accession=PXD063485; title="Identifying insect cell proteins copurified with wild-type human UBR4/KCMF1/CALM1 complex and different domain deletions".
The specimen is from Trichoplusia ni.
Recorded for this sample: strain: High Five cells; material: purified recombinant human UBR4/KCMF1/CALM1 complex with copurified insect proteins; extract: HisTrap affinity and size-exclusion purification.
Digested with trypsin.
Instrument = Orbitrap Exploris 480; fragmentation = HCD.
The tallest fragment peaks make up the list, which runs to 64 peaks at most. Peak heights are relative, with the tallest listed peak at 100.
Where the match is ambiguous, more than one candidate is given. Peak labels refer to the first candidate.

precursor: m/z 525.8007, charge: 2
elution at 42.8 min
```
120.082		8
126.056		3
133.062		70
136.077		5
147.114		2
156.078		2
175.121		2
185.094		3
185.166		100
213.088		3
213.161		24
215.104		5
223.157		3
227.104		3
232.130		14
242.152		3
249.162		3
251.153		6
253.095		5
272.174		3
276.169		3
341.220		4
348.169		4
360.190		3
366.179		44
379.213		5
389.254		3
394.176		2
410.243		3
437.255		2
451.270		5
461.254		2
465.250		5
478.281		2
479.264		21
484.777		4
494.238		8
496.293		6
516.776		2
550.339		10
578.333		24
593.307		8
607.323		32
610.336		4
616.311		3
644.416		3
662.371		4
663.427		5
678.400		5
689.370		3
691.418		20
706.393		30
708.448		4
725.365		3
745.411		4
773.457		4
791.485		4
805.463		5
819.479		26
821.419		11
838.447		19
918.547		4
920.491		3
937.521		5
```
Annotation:
133.062	y_1+
185.166	a_2+
213.161	b_2+
215.104	y_2-NH3+
223.157	int. HI-CO
232.130	y_2+
242.152	int. IQ
251.153	int. HI
253.095	int. DH
341.220	int. IQV
360.190	y_3+
366.179	int. IDH
379.213	int. HIQ
410.243	b_7++
465.250	int. VIDH
478.281	int. HIQV
479.264	int. IDHI
494.238	int. DHIQ
550.339	a_5+
578.333	b_5+
593.307	y_5-NH3+
610.336	y_5+
663.427	a_6+
691.418	b_6+
725.365	y_6+
791.485	a_7+
819.479	b_7+
821.419	y_7-NH3+
838.447	y_7+
918.547	b_8+
920.491	y_8-NH3+
937.521	y_8+
Proposed peptide: LVIDHIQVN, secure, 99%
Modifications: none | Formula: C47H79N13O14 | Monoisotopic mass: 1049.5869 Da | Matched intensity: 74% | Cleavages seen: 8 of 8 | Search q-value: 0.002 | From protein: Large ribosomal subunit protein uL22 (LOC113503318, A0A7E5WJV7) | Location: 112-120 | Observed mass: 1049.587 Da | Cleavage: one end was not made by the enzyme